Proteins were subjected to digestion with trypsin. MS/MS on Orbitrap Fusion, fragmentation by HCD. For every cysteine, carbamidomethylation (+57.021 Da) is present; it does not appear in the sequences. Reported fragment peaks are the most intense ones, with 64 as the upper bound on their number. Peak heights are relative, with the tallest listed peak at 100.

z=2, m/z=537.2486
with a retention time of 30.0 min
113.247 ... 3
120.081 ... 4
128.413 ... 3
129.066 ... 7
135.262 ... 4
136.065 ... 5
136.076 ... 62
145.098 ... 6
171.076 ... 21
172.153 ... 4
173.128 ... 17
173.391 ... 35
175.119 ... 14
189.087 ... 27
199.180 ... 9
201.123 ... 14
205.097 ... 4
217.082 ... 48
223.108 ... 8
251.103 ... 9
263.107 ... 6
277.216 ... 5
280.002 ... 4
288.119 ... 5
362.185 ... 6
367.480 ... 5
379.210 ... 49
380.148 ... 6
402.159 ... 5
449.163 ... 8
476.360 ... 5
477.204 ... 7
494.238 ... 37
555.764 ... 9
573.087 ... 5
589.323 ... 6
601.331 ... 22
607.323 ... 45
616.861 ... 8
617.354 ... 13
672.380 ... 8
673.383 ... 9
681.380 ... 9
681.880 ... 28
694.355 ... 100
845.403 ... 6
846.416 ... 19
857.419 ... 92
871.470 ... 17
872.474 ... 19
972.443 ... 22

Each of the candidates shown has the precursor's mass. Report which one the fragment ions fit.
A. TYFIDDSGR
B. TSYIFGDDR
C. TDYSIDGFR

Answer C: TDYSIDGFR. The b and y ions that match come to 2 for A, 3 for B and 9 for C.

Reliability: confident
Marked peaks:
694.36: y_6
857.42: y_7
136.08: imm. Y
379.21: y_3
217.08: b_2
607.32: y_5
494.24: y_4
189.09: a_2
972.44: y_8
173.13: SI-CO internal
201.12: SI internal
175.12: y_1
251.10: YS internal
223.11: YS-CO internal
362.19: y_3-NH3
380.15: b_3
205.10: GF internal
120.08: imm. F